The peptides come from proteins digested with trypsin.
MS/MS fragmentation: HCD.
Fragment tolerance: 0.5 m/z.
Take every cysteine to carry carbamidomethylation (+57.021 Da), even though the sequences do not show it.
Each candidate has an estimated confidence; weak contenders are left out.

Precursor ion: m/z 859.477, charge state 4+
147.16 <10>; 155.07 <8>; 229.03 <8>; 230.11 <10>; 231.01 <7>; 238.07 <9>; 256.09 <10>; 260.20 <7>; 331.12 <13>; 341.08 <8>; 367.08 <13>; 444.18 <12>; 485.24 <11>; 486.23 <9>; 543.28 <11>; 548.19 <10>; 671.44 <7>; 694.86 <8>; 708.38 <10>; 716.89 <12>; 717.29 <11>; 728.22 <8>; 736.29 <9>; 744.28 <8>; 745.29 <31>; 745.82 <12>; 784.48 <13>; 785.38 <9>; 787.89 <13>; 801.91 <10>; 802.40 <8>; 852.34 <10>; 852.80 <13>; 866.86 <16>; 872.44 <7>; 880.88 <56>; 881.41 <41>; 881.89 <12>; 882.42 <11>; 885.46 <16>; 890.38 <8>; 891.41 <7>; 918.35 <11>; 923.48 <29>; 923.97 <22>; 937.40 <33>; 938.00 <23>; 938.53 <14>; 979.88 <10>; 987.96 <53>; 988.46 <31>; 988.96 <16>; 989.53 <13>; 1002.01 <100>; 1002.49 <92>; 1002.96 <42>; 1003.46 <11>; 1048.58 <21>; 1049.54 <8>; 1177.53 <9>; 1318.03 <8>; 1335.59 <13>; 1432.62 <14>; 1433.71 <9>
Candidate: EVVPRPRPGVTEATITGLEPGTEYTIQVIALK - high
Mods: none
Chemical formula: C154H256N40O48
Calculated monoisotopic mass: 3433.8821 Da
Intensity explained: 44%
Bonds covered: 20 of 31
Order not fixed by the main ion series: E1-V2, V3-G9, V10-A13, G21-T22
Matched peaks: {"147.16": "y1", "229.03": "b2", "260.20": "y2", "331.12": "y3", "444.18": "y4", "543.28": "y5", "671.44": "y6", "694.86": "b13²⁺", "716.89": "y13²⁺", "745.29": "b14²⁺", "784.48": "y7", "801.91": "b15²⁺", "852.80": "b16²⁺", "866.86": "y16²⁺", "880.88": "b17²⁺", "885.46": "y8", "937.40": "b18²⁺", "988.46": "b9", "1002.01": "b19²⁺", "1048.58": "y9", "1049.54": "y9 M+1", "1177.53": "y10", "1335.59": "y12", "1432.62": "y13", "1433.71": "y13 M+1"}